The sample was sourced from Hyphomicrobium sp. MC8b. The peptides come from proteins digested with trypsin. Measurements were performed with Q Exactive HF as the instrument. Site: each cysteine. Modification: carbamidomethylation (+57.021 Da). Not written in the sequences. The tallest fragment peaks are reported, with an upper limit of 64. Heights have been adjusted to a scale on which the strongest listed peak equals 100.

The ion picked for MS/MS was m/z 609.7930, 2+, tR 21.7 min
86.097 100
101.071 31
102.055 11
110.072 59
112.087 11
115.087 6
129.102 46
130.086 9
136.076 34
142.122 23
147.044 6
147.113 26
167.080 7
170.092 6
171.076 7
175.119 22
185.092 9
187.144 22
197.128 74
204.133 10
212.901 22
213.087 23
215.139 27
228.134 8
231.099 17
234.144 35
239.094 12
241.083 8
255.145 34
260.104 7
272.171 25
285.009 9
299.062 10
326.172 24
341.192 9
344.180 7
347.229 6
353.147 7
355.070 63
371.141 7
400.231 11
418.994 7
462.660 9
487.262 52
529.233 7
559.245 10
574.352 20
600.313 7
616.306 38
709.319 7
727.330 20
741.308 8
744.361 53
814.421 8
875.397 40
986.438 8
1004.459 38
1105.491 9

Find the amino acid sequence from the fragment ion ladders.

The precursor m/z of 609.7930 at charge 2+ translates to a neutral mass of 1217.571 Da.

y series, reading in from the C-terminus, initial value water plus a proton (19.018):
y1 175.119: +156.101 = R
y2 272.171: +97.052 = P
y? 400.231: +128.060 = a gap consistent with Q, or A + G
y? 487.262: +87.031 = S
y? 616.306: +129.044 = E
y? 744.361: +128.055 = Q
y? 875.397: +131.036 = M
y? 1004.459: +129.062 = E
y? 1105.491: +101.032 = T
Subtract the last y ion from the whole peptide (MH+): 113.09 = L/I

We read the b series from the N-terminus, starting from a proton (1.007):
b2 215.139: +214.132 = a gap consistent with L/I + T
b3 344.180: +129.041 = E

These steps get as far as LTEMQES<gap 128.060>PR, leaving the gaps open. I and L are not distinguished.

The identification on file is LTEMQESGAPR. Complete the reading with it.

- GA: calculated 128.059, observed 128.060
Calculated mass 1217.571 Da; observed 1217.571 Da.

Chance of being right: 0.99
Peak annotations: 86.097 is immonium L/I; 101.071 is immonium Q; 102.055 is immonium E; 112.087 is immonium R-NH3; 175.119 is y1; 187.144 is a2; 197.128 is b2-H2O; 213.087 is int. TE-H2O; 215.139 is b2; 231.099 is int. TE; 255.145 is y2-NH3; 260.104 is int. MQ; 272.171 is y2; 326.172 is b3-H2O; 344.180 is b3; 400.231 is y4; 487.262 is y5; 616.306 is y6; 727.330 is y7-NH3; 744.361 is y7; 875.397 is y8; 986.438 is y9-H2O; 1004.459 is y9; 1105.491 is y10